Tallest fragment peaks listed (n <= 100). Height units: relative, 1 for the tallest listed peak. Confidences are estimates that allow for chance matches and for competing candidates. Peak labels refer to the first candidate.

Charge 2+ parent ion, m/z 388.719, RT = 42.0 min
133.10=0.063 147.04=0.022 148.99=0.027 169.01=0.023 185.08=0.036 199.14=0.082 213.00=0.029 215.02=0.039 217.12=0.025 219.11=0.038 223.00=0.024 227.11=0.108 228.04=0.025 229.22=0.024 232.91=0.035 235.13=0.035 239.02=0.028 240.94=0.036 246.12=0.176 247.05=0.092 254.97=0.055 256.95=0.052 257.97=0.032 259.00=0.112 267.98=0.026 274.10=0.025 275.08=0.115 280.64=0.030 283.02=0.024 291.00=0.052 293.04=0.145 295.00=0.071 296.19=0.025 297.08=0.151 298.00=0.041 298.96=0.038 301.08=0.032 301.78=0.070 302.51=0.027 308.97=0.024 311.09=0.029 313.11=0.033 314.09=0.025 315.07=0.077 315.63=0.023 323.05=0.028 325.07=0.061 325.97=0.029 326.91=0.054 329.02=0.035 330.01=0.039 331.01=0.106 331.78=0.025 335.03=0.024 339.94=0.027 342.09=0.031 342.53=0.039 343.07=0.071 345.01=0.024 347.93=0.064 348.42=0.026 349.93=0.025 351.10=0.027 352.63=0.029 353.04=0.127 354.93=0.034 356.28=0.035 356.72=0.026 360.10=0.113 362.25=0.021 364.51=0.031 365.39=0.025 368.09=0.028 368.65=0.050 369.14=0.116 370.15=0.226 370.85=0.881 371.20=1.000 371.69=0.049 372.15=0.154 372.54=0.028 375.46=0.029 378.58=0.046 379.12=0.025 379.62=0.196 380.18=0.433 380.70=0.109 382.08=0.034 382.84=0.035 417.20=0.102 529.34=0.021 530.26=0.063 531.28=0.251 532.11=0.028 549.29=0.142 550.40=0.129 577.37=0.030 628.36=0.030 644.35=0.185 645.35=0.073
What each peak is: 133.10 [y1] | 246.12 [y2] | 530.26 [y5] | 531.28 [b5] | 644.35 [b6] | 219.11 [a2] | 360.10 [y3 or b3] | 417.20 [y4 or b4] | 379.62 [prec-H2O 2+] | 532.11 [b5 M+1] | 645.35 [b6 M+1]
Assignment: VFIGNLN
Probability correct: 0.85
Close rivals: anything else - 0.15
Mods: none; Chemical formula: C36H57N9O10; Bonds covered: 3 of 6; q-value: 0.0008; Precursor neutral mass: 775.423 Da; Residues the ladder does not order: V1-F2, I3-N5

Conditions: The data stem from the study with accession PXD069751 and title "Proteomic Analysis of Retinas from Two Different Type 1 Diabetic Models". The sample material stems from Mus musculus. The sample: material: retina. The digestion used trypsin. For these measurements the instrument was Orbitrap Eclipse and fragmentation was done by CID. Fragment tolerance: 0.5 m/z.